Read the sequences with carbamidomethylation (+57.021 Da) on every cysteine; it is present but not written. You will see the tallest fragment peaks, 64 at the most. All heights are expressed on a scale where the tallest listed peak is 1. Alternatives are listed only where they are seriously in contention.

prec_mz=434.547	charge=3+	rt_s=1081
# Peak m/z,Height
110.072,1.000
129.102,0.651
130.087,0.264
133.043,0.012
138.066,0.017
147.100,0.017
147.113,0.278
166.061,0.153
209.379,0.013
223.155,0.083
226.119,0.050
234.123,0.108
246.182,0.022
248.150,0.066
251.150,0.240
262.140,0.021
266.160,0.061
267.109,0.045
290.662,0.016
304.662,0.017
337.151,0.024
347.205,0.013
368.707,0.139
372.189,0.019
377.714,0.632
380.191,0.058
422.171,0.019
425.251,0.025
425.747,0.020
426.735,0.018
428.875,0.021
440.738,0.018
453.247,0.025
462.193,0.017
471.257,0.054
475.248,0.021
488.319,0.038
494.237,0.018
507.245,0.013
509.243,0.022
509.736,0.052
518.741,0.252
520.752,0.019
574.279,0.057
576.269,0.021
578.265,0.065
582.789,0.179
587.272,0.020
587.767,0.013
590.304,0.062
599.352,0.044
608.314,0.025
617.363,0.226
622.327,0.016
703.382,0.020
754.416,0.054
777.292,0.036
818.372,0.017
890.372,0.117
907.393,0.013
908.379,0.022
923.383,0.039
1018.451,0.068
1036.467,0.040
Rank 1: HKISREECDK [0.99]
Chemical formula: C52H88N18O19S
Theoretical neutral mass: 1300.6194 Da
Bond coverage: 6 of 9
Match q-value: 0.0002
Protein match: 3-ketoacyl-CoA thiolase, mitochondrial (ACAA2, P42765)
Order taken from the database: S4-E7
Fragment matches: 110.072 H immonium, 129.102 y1-H2O+, 130.087 y1-NH3+, 133.043 C(cam) immonium, 147.113 y1+, 248.150 b2-H2O+, 262.140 y2+, 266.160 b2+, 267.109 y4-H2O++, 422.171 y3+, 428.875 p-NH3+++, 440.738 b7++, 462.193 y7++, 509.736 y8-H2O++, 518.741 y8++, 520.752 b8++, 574.279 y9-NH3++, 578.265 b9++, 582.789 y9++, 923.383 y7+, 1018.451 y8-H2O+, 1036.467 y8+
Probable co-eluting peptide: IHENKVK/2 at m/z 434.26, with 246.182 y2+, 251.150 b2+, 380.191 b3+, 488.319 y4+, 494.237 b4+, 617.363 y5+, 622.327 b5+, 754.416 y6+

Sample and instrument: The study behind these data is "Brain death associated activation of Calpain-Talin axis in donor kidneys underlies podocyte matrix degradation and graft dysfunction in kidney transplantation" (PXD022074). Sample from Homo sapiens. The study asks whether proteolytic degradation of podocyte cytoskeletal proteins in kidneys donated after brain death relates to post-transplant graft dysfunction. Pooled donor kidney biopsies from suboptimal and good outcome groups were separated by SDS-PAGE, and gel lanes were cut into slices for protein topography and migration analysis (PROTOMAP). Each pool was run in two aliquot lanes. Conditions of this sample: run type: fraction series; material: kidney cortex biopsy, pooled; fraction: gel slice 15. Protein digestion was performed with trypsin. Data were collected on Q Exactive HF.